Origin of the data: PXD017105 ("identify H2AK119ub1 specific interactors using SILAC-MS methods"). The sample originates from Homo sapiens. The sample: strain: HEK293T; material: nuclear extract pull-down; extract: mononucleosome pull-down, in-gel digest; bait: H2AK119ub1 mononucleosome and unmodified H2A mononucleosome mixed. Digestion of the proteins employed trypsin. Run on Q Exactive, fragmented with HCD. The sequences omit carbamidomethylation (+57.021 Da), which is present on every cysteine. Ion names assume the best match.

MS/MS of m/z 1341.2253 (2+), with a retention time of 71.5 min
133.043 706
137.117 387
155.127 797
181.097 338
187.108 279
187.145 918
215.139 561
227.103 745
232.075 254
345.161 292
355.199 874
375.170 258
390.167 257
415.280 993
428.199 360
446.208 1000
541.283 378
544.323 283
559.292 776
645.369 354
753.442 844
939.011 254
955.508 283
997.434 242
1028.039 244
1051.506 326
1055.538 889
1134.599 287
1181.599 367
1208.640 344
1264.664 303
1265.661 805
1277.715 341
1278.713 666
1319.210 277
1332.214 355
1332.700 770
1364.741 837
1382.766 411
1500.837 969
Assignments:
immonium C(cam) 133.043
y1-H2O 137.117
y1 155.127
a2 187.145
b2 215.139
internal-PE 227.103
internal-CA 232.075
internal-ICA 345.161
b3 375.170
internal-PEY 390.167
y3 415.280
b4-H2O 428.199
b4 446.208
b5-H2O 541.283
y4 544.323
b5 559.292
y5 645.369
y7 955.508
b9 1055.538
y9 1181.599
precursor-H2O++ 1332.214
precursor-NH3++ 1332.700
b12 1364.741
Sequences that fit:
* TICALICGR[+10.0083]PIVK[+8.0142]PEYFTEFLK[+8.0142]: confident
Elemental formula: C105[13C]18H195N21[15N]8O32S2
Precursor error: +1.1 ppm
Intensity explained: 62%
Cleavages seen: 12 of 21
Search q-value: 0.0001
Protein's organism: Homo sapiens
Observed mass: 2680.436 Da
Residues the ladder does not order: T1-I2, I6-R9, P10-V12, P14-E15, Y16-F17, F20-L21